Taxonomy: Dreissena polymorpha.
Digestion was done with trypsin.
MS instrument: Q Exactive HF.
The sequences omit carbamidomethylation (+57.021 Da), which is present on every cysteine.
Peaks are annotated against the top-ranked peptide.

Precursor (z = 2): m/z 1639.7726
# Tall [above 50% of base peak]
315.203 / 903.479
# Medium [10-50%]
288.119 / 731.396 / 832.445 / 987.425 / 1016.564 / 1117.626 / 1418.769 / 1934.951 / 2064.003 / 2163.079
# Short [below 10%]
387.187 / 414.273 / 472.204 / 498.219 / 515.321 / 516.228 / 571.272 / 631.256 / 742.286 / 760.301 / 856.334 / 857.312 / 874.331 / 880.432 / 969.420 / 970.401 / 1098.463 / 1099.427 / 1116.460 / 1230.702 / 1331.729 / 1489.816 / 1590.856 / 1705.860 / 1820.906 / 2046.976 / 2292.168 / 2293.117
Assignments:
315.20 → y_3 +PAK
414.27 → y_4 +V
515.32 → y_5 +T
832.45 → y_8 +SSE(me)
903.48 → y_9 +A
1016.56 → y_10 +I
1117.63 → y_11 +T
1230.70 → y_12 +L
1331.73 → y_13 +T
1418.77 → y_14 +S
1489.82 → y_15 +A
1590.86 → y_16 +T
1705.86 → y_17 +D
1820.91 → y_18 +D
1934.95 → y_19 +N
2064.00 → y_20 +E
2163.08 → y_21 +V
288.12 → b_3 +TAD
387.19 → b_4 +V
516.23 → b_5 +E
631.26 → b_6 +D
760.30 → b_7 +E
874.33 → b_8 +N
987.43 → b_9 +L
1116.46 → b_10 +E
2046.98 → y_20-NH3
498.22 → b_5-H2O
742.29 → b_7-H2O
856.33 → b_8-H2O
857.31 → b_8-NH3
969.42 → b_9-H2O
970.40 → b_9-NH3
1098.46 → b_10-H2O
1099.43 → b_10-NH3
472.20 → int DENL
Match: TADVEDENLEVENDDTASTLTIASSE(me)TVPAK
Estimated confidence: 0.45